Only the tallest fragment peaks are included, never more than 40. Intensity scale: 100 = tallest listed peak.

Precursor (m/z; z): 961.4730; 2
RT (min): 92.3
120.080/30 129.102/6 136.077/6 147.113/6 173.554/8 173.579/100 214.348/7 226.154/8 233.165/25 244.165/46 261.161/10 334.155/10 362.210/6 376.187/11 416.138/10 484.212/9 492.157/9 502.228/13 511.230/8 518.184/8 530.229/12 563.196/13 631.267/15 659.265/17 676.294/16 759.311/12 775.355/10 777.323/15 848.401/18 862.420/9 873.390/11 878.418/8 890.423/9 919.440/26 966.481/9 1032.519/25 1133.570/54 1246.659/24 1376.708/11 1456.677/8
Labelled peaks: y1 +K (147.113), y2 +P (244.165), y7 (848.401), y8 +A (919.440), y9 +L (1032.519), y10 +T (1133.570), y11 +L (1246.659), b2 +FL (261.161), b3 +D (376.187), b6 +GNE (676.294), b8 +LT (890.423), y1-H2O (129.102), y2-H2O (226.154), b5-NH3 (530.229), b6-NH3 (659.265), b8-NH3 (873.390), a2 (233.165), internal DC(mmts)NL (492.157), immonium F (120.080)
Proposed peptide: FLDGNELTLADC(mmts)NLLPK (very strong, 99%)
PTMs: methylthio (MMTS) blocking on C12
Bond coverage: 9 of 16
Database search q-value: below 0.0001
Protein match: Chloride intracellular channel protein 1 (Clic1, Q9Z1Q5)
Taxon: Mus musculus
Neutral mass: 1920.931 Da
Stretches of unproven order: F1-L2, G4-E6, D11-L15

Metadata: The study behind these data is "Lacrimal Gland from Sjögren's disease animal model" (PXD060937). Sample species: Mus musculus. Sample conditions: material: lacrimal gland; strain: NOR/LtJ (NOD-derived); health: Sjögren's disease model (dry eye); time: 38 weeks of age; extract: urea lysate, S-Trap tryptic digest. Proteolysis: trypsin. Fragmentation by HCD; spectra measured on Orbitrap Fusion ETD.